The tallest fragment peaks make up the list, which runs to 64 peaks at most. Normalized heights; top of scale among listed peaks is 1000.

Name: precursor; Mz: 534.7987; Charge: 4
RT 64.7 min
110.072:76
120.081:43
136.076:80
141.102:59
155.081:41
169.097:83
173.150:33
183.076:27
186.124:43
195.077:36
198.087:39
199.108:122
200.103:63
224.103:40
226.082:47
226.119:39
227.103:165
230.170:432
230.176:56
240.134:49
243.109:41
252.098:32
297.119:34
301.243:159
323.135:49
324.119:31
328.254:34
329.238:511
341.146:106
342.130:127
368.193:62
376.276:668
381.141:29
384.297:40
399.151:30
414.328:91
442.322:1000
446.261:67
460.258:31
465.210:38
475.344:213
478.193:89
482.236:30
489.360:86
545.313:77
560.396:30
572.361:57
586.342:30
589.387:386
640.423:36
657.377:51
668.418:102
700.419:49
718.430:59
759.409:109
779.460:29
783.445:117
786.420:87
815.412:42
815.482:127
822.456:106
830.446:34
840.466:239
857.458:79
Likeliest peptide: (tmt)-VIPEDGPAAQNPENVK(tmt), probability 0.99
Mods: a TMT 6/10/11-plex tag on the N-terminus and a TMT 6/10/11-plex tag on K16
Elemental formula: C88[13C]8H156N22[15N]2O30
Theoretical neutral mass: 2135.1628 Da
Error: +1.3 ppm
Taxon: Homo sapiens
Neutral mass: 2135.166 Da
Matched peaks: 141.10 -> internal PA-CO, 155.08 -> internal GP, 169.10 -> internal PA, 199.11 -> internal PE-CO, 200.10 -> internal AQ, 226.12 -> internal GPA, 227.10 -> internal PE, 230.17 -> whole tag, 240.13 -> internal PAA, 243.11 -> internal QN, 301.24 -> a1, 323.14 -> internal NPE-H2O, 324.12 -> internal PED-H2O, 329.24 -> b1, 341.15 -> internal NPE, 342.13 -> internal PED, 368.19 -> internal PAAQ, 376.28 -> y1, 399.15 -> internal PEDG, 414.33 -> a2, 442.32 -> b2, 475.34 -> y2, 482.24 -> internal PAAQN, 572.36 -> y3-NH3, 589.39 -> y3, 640.42 -> a4, 668.42 -> b4, 700.42 -> y4-H2O, 718.43 -> y4, 783.45 -> b5, 815.48 -> y5, 822.46 -> b6-H2O, 840.47 -> b6

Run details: The sample was taken from Homo sapiens. Sample conditions: run type: fraction series; material: cells; fraction: 3. Proteins were cut into peptides with trypsin. Instrument: Q Exactive HF; fragmentation: HCD.